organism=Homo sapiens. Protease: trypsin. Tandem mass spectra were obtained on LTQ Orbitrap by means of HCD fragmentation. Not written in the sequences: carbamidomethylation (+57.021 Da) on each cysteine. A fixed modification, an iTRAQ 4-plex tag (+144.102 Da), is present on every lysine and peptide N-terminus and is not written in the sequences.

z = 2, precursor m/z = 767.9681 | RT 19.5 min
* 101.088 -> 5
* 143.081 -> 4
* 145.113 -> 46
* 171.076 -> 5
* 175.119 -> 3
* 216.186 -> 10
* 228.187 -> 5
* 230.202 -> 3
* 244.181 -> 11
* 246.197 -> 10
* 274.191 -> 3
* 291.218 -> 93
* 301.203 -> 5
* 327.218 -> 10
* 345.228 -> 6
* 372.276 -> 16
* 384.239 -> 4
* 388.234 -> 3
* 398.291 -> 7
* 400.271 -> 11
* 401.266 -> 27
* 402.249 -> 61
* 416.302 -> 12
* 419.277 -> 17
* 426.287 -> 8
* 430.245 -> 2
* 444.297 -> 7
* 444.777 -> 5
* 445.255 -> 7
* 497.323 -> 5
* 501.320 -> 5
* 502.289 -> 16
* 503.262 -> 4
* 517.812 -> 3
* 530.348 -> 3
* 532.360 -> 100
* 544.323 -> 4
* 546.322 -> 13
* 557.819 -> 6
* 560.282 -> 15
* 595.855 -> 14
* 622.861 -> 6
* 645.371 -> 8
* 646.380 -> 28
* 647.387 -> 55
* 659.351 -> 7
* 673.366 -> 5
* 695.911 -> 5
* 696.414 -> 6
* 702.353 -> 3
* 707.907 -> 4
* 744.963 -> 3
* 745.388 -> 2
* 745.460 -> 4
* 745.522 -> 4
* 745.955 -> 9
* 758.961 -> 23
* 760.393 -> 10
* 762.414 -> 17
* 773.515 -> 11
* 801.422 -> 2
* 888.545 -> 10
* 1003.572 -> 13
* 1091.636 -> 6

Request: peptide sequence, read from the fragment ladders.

Taking the precursor at m/z 767.9681 with its charge of 2+, we get a neutral mass of 1533.922 Da.

y series, reading in from the C-terminus, initial value water plus a proton (19.018):
y1 291.218: +272.200 = K(+144.10)
y2 419.277: +128.059 = Q
y3 532.360: +113.083 = L/I
y4 647.387: +115.027 = D
y5 762.414: +115.027 = D
y7 1091.636: +329.222 = a gap consistent with G + K(+144.10)
Step from the final y ion to the whole peptide (MH+): 443.29 = a gap, left open

Stepping through the b ions from the N-terminus, beginning from a proton (1.007):
b1 244.181: +243.174 = V with the terminal +144.10
b2 345.228: +101.047 = T
b3 444.297: +99.069 = V
b4 501.320: +57.023 = G
b5 773.515: +272.195 = K(+144.10)
b6 888.545: +115.030 = D
b7 1003.572: +115.027 = D
Step from the final b ion to the whole peptide (MH+ - H2O): 513.35 = a gap, left open

Peptide matched to the spectrum: VTVGKDDIQK, computed mass 1533.909 Da. Note that the steps do not separate L from I.

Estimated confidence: fairly confident, 90%
Fragment assignments: a1+ (216.186); b1+ (244.181); y1-NH3+ (274.191); y1+ (291.218); b2-H2O+ (327.218); b2+ (345.228); int. KD (388.234); y2-H2O+ (401.266); y2-NH3+ (402.249); a3+ (416.302); y2+ (419.277); b3-H2O+ (426.287); b3+ (444.297); b6++ (444.777); int. GKD (445.255); b4+ (501.320); b7++ (502.289); int. KDD (503.262); y6++ (517.812); int. TVGK (530.348); y3+ (532.360); int. VGKD (544.323); y7++ (546.322); int. GKDD (560.282); y8++ (595.855); b9++ (622.861); y9++ (646.380); y4+ (647.387); y5-NH3+ (745.388); a5+ (745.522); p-H2O++ (758.961); y5+ (762.414); b5+ (773.515); b6+ (888.545); b7+ (1003.572); y7+ (1091.636)